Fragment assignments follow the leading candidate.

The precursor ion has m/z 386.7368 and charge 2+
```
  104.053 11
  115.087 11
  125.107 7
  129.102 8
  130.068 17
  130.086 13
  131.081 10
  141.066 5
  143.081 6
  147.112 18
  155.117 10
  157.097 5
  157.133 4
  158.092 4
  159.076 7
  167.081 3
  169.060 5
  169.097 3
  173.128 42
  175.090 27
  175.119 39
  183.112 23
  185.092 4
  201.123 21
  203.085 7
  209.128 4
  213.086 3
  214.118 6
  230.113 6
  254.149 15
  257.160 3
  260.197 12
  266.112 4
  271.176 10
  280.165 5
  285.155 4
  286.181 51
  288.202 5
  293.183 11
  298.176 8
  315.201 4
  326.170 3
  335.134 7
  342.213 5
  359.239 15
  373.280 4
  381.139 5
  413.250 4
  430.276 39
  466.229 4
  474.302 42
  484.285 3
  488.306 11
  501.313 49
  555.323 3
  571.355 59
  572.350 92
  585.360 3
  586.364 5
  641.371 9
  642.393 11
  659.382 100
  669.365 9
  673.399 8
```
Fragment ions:
175.12,y1
288.20,y2
359.24,y3
430.28,y4
501.31,y5
572.35,y6
659.38,y7
201.12,b2
158.09,y1-NH3
271.18,y2-NH3
342.21,y3-NH3
413.25,y4-NH3
484.29,y5-NH3
555.32,y6-NH3
641.37,y7-H2O
183.11,b2-H2O
254.15,b3-H2O
173.13,a2
115.09,internal AA-CO
131.08,internal SA-CO
141.07,internal SA-H2O
143.08,internal AA
159.08,internal SA
214.12,internal AAA
230.11,internal SAA
285.16,internal AAAA
Interpretation: LSAAAALR
Confidence: high, 99%
Mods: none
Molecular formula: C33H61N11O10
Matched intensity: 56%
Order not fixed by the main ion series: none

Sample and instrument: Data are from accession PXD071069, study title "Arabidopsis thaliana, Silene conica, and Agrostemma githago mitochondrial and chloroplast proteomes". Experimental condition: organism: Arabidopsis thaliana; strain: Col-0; material: purified chloroplasts from rosette leaves; time: about 9 weeks after sowing; medium: potting mix, short day (10 h light); extract: PreOmics iST lysis, S-trap tryptic digest. The proteins had been digested by trypsin. Acquired on Q Exactive HF with HCD.